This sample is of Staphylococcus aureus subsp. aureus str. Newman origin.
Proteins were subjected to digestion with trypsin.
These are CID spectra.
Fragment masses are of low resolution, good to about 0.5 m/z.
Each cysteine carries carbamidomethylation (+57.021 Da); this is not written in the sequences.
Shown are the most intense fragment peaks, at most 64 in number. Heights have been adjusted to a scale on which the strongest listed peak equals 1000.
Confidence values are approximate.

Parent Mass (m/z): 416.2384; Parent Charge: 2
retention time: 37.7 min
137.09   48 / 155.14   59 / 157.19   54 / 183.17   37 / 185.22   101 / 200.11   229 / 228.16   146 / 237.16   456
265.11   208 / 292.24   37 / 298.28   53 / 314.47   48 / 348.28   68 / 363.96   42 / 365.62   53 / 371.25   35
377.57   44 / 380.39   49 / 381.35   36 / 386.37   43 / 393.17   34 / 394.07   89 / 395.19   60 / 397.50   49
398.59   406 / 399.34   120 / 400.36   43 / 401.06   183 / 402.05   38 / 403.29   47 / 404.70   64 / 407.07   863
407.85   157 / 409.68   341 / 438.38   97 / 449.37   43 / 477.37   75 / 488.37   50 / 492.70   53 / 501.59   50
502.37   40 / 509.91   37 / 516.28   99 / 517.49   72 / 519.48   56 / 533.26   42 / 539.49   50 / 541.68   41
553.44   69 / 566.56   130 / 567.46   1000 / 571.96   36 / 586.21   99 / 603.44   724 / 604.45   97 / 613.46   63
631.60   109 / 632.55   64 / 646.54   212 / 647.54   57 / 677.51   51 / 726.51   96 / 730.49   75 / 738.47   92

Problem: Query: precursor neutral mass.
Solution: Using (m/z − 1.00728) × 2, the mass is 830.462 Da.

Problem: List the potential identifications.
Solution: TYEAIVK[+8.0142]
P(correct): 0.90
Could also be: nothing close

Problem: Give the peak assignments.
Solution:
155.14  y1
237.16  a2
265.11  b2
394.07  b3
407.07  parent-H2O 2+
438.38  y4
567.46  y5
677.51  b6
730.49  y6

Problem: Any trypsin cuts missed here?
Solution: Missed cleavages: none.

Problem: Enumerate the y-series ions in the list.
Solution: y1, y4, y5 and y6.